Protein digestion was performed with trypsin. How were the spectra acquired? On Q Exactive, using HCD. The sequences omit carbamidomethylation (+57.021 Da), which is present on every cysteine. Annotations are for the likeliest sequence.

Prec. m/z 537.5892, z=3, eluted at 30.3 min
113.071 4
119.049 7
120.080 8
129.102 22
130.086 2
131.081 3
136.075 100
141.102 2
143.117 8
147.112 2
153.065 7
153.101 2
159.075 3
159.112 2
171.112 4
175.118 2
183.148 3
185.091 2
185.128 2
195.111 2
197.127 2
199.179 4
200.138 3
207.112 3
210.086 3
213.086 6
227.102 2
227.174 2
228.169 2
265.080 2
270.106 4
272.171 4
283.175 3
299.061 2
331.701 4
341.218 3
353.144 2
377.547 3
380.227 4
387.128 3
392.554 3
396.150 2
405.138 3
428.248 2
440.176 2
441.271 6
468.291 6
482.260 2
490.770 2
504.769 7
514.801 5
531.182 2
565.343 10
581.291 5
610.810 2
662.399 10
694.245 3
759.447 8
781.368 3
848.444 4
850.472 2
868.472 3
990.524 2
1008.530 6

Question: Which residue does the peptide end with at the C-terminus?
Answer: Arginine, R.

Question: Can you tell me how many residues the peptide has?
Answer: Residues: 15.

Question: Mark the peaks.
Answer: y1 175.118 | y2 272.171 | y4 468.291 | y5 565.343 | y5^2 283.175 | y6 662.399 | y6^2 331.701 | y7 759.447 | y7^2 380.227 | b2 159.075 | b4-18 353.144 | a2 131.081 | int. PD-28 185.091 | int. PP 195.111 | int. PV 197.127 | int. PD 213.086 | int. PDG 270.106 | int. PDGTC 531.182 | int. PDGTCY 694.245 | imm(Y) 136.075

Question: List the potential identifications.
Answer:
1. GTPDGTCYPPPPVPR: very high, 99%

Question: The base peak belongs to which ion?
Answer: At m/z 136.075 the ion is imm(Y), which denotes the immonium ion of tyrosine.